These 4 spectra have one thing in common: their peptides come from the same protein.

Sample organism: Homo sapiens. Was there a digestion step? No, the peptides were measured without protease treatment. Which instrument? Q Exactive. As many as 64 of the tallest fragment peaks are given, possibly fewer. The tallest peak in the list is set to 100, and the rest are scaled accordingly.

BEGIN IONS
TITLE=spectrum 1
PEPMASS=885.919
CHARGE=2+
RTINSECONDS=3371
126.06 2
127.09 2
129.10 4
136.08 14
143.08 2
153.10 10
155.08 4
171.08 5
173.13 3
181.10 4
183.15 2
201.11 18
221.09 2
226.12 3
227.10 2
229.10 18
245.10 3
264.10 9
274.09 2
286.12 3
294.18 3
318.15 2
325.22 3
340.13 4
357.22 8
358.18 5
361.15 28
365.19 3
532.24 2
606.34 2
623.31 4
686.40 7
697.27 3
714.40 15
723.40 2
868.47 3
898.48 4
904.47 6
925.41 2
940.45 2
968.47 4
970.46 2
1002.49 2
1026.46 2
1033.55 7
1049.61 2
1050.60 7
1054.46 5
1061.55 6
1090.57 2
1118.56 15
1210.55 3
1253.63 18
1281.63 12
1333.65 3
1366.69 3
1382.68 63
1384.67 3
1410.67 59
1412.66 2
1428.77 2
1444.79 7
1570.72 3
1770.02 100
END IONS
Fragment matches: y3 +MGG (264.10) | y4 +P (361.15) | b3 +SIR (357.22) | b6 +PPY (714.40) | b8 +PS (898.48) | b9 +Y (1061.55) | b10 +G (1118.56) | b11 +Y (1281.63) | b12 +E (1410.67) | a2 (173.13) | a6 (686.40) | a9 (1033.55) | a10 (1090.57) | a11 (1253.63) | a12 (1382.68) | int PMG (286.12) | imm. Y (136.08)
Proposed sequence: SIRPPYPSYGYEPMGG (prob. 90%)

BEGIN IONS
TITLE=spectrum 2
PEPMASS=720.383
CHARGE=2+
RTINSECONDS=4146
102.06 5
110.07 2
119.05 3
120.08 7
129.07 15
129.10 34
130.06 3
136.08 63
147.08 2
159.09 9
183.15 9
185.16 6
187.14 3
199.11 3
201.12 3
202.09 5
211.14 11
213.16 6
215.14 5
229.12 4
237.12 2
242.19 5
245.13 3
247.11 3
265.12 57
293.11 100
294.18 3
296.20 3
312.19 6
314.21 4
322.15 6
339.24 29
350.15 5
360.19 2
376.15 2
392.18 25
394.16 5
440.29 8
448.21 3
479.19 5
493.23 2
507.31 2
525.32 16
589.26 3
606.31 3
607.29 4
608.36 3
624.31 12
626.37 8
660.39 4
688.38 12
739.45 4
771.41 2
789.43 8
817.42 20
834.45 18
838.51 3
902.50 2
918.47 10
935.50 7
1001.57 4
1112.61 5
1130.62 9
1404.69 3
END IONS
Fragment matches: y1 +Q (147.08) | y4 +KWY (624.31) | y6 +PL (834.45) | y7 +T (935.50) | b2 +YE (293.11) | b3 +V (392.18) | b5 +LT (606.31) | b9 (1130.62) | y1-H2O (129.07) | y3-NH3 (479.19) | y4-NH3 (607.29) | y6-NH3 (817.42) | y7-NH3 (918.47) | b9-H2O (1112.61) | a2 (265.12) | int PL-CO (183.15) | int VL-CO (185.16) | int LT-CO (187.14) | int TP (199.11) | int EV-CO (201.12) | int PL (211.14) | int VL (213.16) | int LT (215.14) | int EV (229.12) | int LK (242.19) | int LTP-H2O (294.18) | int VLT-H2O (296.20) | int LTP (312.19) | int VLT (314.21) | int WY-CO (322.15) | int PLK (339.24) | int WY (350.15) | int TPLK (440.29) | int PLKW (525.32) | int PLKWY (688.38) | imm. E (102.06) | imm. Y (136.08) | imm. W (159.09)
Proposed sequence: YEVLTPLKWYQ (prob. 99%)

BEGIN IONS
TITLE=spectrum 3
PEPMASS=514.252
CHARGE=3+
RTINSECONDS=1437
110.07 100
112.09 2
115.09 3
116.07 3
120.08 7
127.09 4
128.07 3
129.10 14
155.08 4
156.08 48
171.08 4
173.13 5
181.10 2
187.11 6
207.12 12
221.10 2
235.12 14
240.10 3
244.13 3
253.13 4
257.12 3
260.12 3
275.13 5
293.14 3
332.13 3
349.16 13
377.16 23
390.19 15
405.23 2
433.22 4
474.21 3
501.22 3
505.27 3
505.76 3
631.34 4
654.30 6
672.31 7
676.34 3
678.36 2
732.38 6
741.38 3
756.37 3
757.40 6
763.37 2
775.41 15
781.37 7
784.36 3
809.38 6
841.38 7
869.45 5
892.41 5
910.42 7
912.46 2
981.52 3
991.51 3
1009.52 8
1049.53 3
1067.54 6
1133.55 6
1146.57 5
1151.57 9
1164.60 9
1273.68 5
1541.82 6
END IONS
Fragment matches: y1 +H (156.08) | y2 +H (293.14) | y3 +P (390.19) | y5 +LQ (631.34) | y6 +T (732.38) | y7 +H (869.45) | y9 +PT (1067.54) | y10 +P (1164.60) | b2 +(pyro)-QQ (240.10) | b3 +H (377.16) | b4 +P (474.21) | b6 +PT (672.31) | b7 +H (809.38) | b8 +T (910.42) | b10 +LQ (1151.57) | y2-H2O (275.13) | y4-NH3 (501.22) | y9-H2O (1049.53) | y10-H2O (1146.57) | b6-H2O (654.30) | b8-H2O (892.41) | b10-H2O (1133.55) | a3 (349.16) | int HP-CO (207.12) | int HP (235.12) | int HPPT (433.22) | int PTHTLQ (678.36) | imm. H (110.07)
Proposed sequence: (pyro)-QQHPPTHTLQPHH (prob. 99%)

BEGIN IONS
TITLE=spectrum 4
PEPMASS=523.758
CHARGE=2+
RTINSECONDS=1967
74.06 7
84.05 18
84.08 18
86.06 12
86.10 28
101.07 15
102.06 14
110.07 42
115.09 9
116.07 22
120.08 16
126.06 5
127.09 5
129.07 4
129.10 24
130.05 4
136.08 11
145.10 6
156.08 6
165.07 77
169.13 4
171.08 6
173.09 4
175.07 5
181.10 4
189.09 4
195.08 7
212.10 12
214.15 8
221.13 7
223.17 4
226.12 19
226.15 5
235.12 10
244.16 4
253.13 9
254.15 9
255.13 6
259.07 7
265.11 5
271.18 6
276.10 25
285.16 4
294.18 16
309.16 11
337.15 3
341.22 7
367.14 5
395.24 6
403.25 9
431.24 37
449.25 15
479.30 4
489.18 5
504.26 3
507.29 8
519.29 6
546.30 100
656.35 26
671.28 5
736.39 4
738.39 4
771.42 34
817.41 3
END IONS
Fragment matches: y1 +P (116.07) | y2 +H (253.13) | y4 +PV (449.25) | y5 +P (546.30) | y7 +PQ (771.42) | b2 +M(ox)Q (276.10) | y2-H2O (235.12) | y4-H2O (431.24) | b2-CH4SO (212.10) | b2-NH3 (259.07) | b3-CH4SO (309.16) | int PPV (294.18) | int PQPPV (519.29) | int PQPPVH (656.35) | imm. Q-NH3 (84.05) | imm. Q (101.07) | imm. H (110.07)
Proposed sequence: M(ox)QPQPPVHP (prob. 99%)

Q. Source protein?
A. Amelogenin, X isoform (AMELX, Q99217).

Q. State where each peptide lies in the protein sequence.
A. YEVLTPLKWYQ (33-43), SIRPPYPSYGYEPMGG (44-59), QQHPPTHTLQPHH (71-83), MQPQPPVHP (140-148).

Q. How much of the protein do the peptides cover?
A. The sequence coverage is 49 of 191 residues, equal to 26%.